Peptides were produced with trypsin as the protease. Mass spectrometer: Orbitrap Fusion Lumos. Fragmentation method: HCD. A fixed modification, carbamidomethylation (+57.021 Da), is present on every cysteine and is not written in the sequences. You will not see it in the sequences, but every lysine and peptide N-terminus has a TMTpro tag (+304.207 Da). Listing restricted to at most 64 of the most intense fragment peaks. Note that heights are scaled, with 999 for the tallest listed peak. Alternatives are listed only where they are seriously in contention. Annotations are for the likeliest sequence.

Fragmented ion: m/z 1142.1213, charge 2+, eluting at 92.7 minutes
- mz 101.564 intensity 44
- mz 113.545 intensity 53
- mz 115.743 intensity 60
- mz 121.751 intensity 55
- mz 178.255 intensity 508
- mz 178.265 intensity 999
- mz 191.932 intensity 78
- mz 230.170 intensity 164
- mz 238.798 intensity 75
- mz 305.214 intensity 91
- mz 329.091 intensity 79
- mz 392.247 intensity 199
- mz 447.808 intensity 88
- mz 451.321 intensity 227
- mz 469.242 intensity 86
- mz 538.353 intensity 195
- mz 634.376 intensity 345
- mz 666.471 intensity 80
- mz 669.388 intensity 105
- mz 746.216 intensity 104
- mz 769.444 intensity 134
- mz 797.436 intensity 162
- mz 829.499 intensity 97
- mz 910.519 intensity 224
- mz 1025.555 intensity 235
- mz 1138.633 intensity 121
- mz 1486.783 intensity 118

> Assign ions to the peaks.
y1 +K at 451.321 | y2 +S at 538.353 | y3 +M at 669.388 | b1 +S at 392.247 | b3 +LE at 634.376 | b4 +Y at 797.436 | b5 +L at 910.519 | b6 +D at 1025.555 | b7 +L at 1138.633 | b10 +SFN at 1486.783 | a4 at 769.444 | cleaved tag at 305.214

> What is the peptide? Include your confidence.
{"SLEYLDLSFNQMSK": 0.90}

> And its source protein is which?
Lumican (Lum, P51885), residues 185 to 198.

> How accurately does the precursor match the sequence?
Theoretical m/z 1142.1130; mass error +7.3 ppm.

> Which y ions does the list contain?
y1, y2 and y3.

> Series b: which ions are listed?
b1, b3, b4, b5, b6, b7 and b10.